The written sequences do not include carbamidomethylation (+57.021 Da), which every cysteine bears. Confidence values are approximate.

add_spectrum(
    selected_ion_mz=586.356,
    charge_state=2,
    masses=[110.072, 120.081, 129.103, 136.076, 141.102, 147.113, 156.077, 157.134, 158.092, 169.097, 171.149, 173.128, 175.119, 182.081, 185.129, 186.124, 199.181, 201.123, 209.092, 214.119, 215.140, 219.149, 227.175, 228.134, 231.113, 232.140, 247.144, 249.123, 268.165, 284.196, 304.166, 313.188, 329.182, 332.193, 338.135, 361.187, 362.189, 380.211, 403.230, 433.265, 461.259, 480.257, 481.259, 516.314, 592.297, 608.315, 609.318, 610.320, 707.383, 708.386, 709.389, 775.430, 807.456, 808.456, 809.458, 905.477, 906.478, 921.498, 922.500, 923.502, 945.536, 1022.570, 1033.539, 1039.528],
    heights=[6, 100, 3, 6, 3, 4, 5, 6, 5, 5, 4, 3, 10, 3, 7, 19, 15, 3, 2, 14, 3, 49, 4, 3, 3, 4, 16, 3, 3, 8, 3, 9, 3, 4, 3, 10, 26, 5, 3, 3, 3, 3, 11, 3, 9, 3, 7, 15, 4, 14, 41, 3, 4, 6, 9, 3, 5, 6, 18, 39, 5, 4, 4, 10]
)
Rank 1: IIGLSTALANAK
Est. probability: 0.90
Modifications: none | Molecular formula: C52H94N14O16 | Matched intensity: 9% | Bond coverage: 7 of 11 | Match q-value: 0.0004 | Order not shown by the fragments: S5-A7, N10-A11
Peak identities: 129.103 -> y1-H2O, 147.113 -> y1, 199.181 -> a2, 201.123 -> y2-NH3, 227.175 -> b2, 284.196 -> b3, 332.193 -> y3, 403.230 -> y4, 516.314 -> y5, 775.430 -> y8, 945.536 -> y10

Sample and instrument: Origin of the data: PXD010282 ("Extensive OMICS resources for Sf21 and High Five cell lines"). Species listed for the study: Spodoptera frugiperda and Trichoplusia ni. The protease used was trypsin. Fragments with a clear isotope pattern were recalculated as singly charged ions.